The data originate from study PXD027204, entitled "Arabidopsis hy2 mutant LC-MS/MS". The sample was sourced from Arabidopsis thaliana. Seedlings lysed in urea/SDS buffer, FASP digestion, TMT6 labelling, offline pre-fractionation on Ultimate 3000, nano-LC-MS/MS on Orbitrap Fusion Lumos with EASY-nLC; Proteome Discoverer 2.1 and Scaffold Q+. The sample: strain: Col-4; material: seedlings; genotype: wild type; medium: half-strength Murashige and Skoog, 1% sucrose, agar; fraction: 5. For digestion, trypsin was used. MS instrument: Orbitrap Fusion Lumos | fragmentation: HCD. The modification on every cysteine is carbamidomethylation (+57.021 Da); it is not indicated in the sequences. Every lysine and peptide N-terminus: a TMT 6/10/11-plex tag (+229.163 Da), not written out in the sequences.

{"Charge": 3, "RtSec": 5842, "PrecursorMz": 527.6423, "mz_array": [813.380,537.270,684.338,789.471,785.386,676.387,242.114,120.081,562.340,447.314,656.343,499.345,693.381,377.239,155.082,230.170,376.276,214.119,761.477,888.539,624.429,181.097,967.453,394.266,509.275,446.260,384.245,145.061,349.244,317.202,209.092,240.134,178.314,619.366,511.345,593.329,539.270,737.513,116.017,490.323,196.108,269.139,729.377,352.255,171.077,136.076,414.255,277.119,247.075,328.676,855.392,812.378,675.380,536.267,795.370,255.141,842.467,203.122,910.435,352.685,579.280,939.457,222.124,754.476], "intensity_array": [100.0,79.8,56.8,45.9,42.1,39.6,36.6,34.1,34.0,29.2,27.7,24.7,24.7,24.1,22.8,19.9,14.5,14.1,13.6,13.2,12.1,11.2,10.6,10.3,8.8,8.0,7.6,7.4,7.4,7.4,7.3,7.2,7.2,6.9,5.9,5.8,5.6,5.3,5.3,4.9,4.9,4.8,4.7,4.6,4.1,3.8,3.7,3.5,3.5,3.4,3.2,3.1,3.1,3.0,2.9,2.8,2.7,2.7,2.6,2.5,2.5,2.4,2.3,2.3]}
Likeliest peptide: FIEGLVMDAK
Probability: 0.99
Modified residues: only the fixed ones
Molecular formula: C67[13C]8H123N13[15N]2O19S
Precursor error: +0.1 ppm
Bonds covered: 9 of 9
Fragment ions:
789.47 → b5
676.39 → b4
120.08 → imm F
562.34 → y3
447.31 → y2
693.38 → y4
377.24 → b1
230.17 → cleaved tag
376.28 → y1
761.48 → a5
888.54 → b6
349.24 → a1
619.37 → b3
490.32 → b2